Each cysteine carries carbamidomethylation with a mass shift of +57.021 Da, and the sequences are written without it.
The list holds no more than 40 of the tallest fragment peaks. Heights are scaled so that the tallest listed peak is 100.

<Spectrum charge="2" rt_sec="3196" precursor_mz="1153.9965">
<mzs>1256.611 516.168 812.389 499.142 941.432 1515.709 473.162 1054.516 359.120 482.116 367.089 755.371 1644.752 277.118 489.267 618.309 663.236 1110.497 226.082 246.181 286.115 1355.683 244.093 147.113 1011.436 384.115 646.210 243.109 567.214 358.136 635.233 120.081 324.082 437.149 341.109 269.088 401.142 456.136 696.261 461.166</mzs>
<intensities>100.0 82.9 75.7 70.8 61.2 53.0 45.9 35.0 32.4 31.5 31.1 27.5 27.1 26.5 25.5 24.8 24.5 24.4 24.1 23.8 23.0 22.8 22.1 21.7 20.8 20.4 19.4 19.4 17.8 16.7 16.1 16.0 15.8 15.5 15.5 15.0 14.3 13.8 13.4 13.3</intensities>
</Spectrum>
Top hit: (carb)-NQDDFECVTTLEGHENEVK
Certainty: 99%
Mods: carbamylation on the N-terminus
Chemical formula: C94H143N27O39S
Theoretical neutral mass: 2305.9757 Da
Protein match: Probable cytosolic iron-sulfur protein assembly protein CIAO1 (CIAO1, O76071)
Protein's organism: Homo sapiens
Precursor neutral mass: 2305.978 Da
Order not fixed by the main ion series: N1-Q2, N16-E17
Marked peaks: 147.113 y1, 246.181 y2, 489.267 y4, 618.309 y5, 755.371 y6, 812.389 y7, 941.432 y8, 1054.516 y9, 1256.611 y11, 1355.683 y12, 1515.709 y13, 1644.752 y14, 1011.436 y17²⁺, 286.115 b2, 401.142 b3, 516.168 b4, 663.236 b5, 269.088 b2-NH3, 384.115 b3-NH3, 499.142 b4-NH3, 646.210 b5-NH3, 244.093 internal QD, 277.118 internal FE, 359.120 internal QDD, 437.149 internal FEC, 120.081 Imm-F

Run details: Organism of origin: Homo sapiens. Sample conditions: clinical group: histologically normal; time: adult; material: CD4+ T cells; extract: basic reversed-phase peptide fractionation; method: basic reversed-phase fractionation, LTQ Orbitrap Elite; fraction: 08. Proteins were subjected to digestion with trypsin. Fragment ions were generated by HCD.